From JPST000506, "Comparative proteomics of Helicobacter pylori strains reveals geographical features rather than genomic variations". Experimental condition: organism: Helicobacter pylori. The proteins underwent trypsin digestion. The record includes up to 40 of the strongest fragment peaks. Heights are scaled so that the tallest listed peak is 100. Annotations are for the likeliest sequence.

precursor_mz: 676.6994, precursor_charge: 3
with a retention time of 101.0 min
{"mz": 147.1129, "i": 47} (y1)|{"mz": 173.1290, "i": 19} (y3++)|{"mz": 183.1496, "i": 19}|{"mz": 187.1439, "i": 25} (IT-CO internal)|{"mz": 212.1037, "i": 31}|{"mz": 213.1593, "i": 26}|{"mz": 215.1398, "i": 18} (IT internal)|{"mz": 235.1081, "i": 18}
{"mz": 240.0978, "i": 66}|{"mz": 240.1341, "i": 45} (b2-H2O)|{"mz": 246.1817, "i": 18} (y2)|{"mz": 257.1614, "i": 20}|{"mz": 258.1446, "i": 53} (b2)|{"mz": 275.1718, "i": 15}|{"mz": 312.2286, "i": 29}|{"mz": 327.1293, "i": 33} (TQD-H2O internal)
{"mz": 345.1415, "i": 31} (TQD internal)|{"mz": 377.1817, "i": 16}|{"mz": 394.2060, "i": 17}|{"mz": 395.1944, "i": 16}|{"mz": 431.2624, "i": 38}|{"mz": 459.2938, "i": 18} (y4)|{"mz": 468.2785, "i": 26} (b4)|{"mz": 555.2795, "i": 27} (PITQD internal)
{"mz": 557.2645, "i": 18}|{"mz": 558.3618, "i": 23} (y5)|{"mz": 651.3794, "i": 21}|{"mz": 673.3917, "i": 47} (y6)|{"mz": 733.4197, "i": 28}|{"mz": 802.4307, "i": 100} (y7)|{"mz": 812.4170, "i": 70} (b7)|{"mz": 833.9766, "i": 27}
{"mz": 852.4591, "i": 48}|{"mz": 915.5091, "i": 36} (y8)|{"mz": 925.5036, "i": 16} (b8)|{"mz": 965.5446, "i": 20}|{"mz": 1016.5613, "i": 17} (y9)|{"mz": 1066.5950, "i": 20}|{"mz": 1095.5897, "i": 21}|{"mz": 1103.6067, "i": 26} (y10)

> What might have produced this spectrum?
KEPITQDLSTLEDVNVVK [0.99]

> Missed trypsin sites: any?
missed=1; after K1.